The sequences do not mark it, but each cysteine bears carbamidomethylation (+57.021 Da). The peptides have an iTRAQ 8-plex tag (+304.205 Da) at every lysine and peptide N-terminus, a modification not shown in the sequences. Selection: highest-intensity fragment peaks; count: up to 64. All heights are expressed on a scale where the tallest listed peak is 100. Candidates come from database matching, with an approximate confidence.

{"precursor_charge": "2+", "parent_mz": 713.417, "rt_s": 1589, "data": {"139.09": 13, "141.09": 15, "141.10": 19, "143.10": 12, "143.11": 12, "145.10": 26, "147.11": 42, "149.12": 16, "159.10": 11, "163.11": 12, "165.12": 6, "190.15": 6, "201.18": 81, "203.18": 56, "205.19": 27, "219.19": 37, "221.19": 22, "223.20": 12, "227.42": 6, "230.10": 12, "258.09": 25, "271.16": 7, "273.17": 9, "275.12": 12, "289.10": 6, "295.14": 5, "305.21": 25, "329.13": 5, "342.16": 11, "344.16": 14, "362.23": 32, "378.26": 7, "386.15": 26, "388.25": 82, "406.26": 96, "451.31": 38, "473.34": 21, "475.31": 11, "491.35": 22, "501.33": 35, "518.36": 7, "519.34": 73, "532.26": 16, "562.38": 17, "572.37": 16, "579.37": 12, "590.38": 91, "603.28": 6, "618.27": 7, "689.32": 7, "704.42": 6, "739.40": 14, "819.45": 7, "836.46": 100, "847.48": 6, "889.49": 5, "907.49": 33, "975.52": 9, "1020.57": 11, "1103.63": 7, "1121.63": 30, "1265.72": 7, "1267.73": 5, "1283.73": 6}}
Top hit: TIAPCQK
Match probability: 99%
PTMs: only the fixed ones
Formula: C48[13C]14H108N16[15N]2O17S
Explained intensity: 47%
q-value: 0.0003
Stretches of unproven order: none
Explained peaks: 230.10 -> int. PC-CO, 258.09 -> int. PC, 289.10 -> int. CQ, 305.21 -> tag ion, 329.13 -> int. APC, 378.26 -> a1, 386.15 -> int. PCQ, 406.26 -> b1, 451.31 -> y1, 491.35 -> a2, 501.33 -> b2-H2O, 519.34 -> b2, 562.38 -> a3, 572.37 -> b3-H2O, 579.37 -> y2, 590.38 -> b3, 704.42 -> parent-H2O^2, 739.40 -> y3, 836.46 -> y4, 907.49 -> y5, 975.52 -> b6, 1020.57 -> y6

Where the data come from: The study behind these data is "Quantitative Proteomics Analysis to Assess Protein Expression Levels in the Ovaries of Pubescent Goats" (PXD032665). Sample: Capra hircus. Sample conditions: strain: Anhui white goat; material: ovary; itraq mix: prepubertal and pubertal ovaries. Cleaved with trypsin. Instrument | Q Exactive HF.